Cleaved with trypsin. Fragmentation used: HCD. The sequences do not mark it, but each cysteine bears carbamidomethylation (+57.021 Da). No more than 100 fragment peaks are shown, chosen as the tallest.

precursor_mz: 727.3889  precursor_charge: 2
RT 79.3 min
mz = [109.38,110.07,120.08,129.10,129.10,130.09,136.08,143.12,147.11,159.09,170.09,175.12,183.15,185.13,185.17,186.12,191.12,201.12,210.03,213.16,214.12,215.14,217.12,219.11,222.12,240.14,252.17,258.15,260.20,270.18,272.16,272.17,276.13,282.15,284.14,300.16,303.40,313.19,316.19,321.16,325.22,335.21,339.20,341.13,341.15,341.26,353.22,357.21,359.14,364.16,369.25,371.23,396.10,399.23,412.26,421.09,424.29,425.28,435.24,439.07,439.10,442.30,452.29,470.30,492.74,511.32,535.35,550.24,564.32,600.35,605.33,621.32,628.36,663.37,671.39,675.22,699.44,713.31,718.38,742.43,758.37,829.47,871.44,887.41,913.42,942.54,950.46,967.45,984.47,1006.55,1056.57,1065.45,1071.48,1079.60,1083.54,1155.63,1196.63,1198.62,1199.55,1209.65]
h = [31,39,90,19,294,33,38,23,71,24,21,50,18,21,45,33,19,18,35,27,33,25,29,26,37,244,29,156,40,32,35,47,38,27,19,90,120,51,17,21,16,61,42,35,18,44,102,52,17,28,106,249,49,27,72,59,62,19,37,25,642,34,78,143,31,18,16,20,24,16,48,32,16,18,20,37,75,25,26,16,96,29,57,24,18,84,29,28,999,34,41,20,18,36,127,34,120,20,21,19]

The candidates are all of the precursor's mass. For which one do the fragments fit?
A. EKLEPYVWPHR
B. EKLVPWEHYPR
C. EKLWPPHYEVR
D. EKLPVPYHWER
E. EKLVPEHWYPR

E, which is EKLVPEHWYPR. Matched b and y ion counts: 5 for A, 11 for B, 5 for C, 6 for D and 13 for E.

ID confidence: confident, 99%
Matched peaks: 175.12 y1 | 272.17 y2 | 435.24 y3 | 621.32 y4 | 758.37 y5 | 887.41 y6 | 984.47 y7 | 492.74 y7²⁺ | 1083.54 y8 | 1196.63 y9 | 258.15 b2 | 371.23 b3 | 470.30 b4 | 967.45 y7-NH3 | 240.14 b2-H2O | 353.22 b3-H2O | 452.29 b4-H2O | 442.30 a4 | 718.38 parent-H2O²⁺ | 185.17 int. LV-CO | 213.16 int. LV | 341.26 int. KLV | 364.16 int. PEH | 550.24 int. PEHW | 713.31 int. PEHWY | 110.07 H immonium | 136.08 Y immonium | 159.09 W immonium